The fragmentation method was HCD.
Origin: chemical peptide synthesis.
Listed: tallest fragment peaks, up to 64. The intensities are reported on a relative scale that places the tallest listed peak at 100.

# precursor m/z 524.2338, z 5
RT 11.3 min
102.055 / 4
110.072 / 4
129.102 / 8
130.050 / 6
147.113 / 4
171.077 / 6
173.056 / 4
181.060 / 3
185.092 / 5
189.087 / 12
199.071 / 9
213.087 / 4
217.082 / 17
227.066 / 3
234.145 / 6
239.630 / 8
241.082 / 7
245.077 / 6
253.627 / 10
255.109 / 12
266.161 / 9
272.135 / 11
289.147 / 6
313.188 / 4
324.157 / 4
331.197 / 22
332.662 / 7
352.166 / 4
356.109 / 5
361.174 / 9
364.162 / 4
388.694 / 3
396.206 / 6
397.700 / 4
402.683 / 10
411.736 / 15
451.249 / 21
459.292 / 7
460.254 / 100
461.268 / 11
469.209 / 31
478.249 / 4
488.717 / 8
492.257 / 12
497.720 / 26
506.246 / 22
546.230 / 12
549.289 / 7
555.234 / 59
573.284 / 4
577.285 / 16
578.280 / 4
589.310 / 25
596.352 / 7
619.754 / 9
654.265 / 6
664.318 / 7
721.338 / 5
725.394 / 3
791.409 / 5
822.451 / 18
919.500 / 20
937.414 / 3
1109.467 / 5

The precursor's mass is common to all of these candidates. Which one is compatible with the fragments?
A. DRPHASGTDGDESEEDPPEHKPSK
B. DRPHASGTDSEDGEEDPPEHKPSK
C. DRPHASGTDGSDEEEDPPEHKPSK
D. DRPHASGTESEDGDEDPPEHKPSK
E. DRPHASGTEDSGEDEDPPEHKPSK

The answer is A. Matches (b and y ions) = 24 for A, 20 for B, 21 for C, 18 for D and 18 for E.

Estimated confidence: 99%
Fragment ions: 147.113 [y1] | 234.145 [y2] | 331.197 [y3] | 459.292 [y4] | 596.352 [y5] | 725.394 [y6] | 822.451 [y7] | 919.500 [y8] | 460.254 [y8^2] | 272.135 [b2] | 506.246 [b4] | 253.627 [b4^2] | 577.285 [b5] | 289.147 [b5^2] | 664.318 [b6] | 332.662 [b6^2] | 721.338 [b7] | 361.174 [b7^2] | 937.414 [b9] | 469.209 [b9^2] | 497.720 [b10^2] | 1109.467 [b11] | 555.234 [b11^2] | 619.754 [b12^2] | 129.102 [y1-H2O] | 313.188 [y3-H2O] | 451.249 [y8-H2O^2] | 573.284 [y10-H2O^2] | 255.109 [b2-NH3] | 352.166 [b3-NH3] | 488.717 [b10-H2O^2] | 546.230 [b11-H2O^2] | 654.265 [b13-H2O^2] | 478.249 [a4] | 549.289 [a5] | 173.056 [DG internal] | 185.092 [PS internal] | 189.087 [TD-CO internal] | 199.071 [TD-H2O internal] | 213.087 [DP internal] | 217.082 [TD internal] | 227.066 [DE-H2O internal] | 245.077 [DE internal] | 266.161 [HK internal] | 324.157 [PPE internal] | 364.162 [PEH internal] | 492.257 [PEHK internal] | 589.310 [PPEHK internal] | 102.055 [Imm-E] | 110.072 [Imm-H]